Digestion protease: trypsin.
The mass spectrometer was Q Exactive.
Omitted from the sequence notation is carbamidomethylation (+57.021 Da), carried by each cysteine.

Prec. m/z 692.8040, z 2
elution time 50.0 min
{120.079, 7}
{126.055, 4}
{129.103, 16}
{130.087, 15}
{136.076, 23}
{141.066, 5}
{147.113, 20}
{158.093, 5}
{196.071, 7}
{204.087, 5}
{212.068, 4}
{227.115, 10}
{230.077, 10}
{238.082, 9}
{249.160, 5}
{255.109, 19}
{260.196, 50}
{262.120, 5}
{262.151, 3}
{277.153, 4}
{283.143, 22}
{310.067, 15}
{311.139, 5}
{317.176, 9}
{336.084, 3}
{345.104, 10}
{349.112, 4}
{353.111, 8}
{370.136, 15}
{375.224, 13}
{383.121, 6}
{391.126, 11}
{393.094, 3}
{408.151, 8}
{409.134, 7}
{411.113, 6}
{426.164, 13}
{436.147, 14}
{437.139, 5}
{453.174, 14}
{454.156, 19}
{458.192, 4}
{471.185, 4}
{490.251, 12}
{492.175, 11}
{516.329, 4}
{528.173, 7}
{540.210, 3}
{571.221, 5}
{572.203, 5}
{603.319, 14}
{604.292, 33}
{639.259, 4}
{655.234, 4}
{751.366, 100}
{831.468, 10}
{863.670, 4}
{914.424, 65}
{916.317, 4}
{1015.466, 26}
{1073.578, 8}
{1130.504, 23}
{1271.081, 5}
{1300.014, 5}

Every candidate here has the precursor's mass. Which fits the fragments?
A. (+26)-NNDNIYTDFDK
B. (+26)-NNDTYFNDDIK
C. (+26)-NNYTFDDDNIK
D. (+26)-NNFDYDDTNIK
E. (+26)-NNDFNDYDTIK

Which one? B, (+26)-NNDTYFNDDIK.

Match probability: 0.85
Assigned peaks:
  147.113 y1
  260.196 y2
  375.224 y3
  490.251 y4
  604.292 y5
  751.366 y6
  914.424 y7
  1015.466 y8
  1130.504 y9
  141.066 b1
  255.109 b2
  370.136 b3
  471.185 b4
  129.103 y1-H2O
  130.087 y1-NH3
  238.082 b2-NH3
  353.111 b3-NH3
  453.174 b4-H2O
  454.156 b4-NH3
  227.115 a2
  230.077 int(ND)
  262.120 int(FN)
  283.143 int(YF-CO)
  311.139 int(YF)
  345.104 int(NDD)
  458.192 int(NDDI)
  492.175 int(FNDD)
  540.210 int(YFND)
  120.079 imm. F
  136.076 imm. Y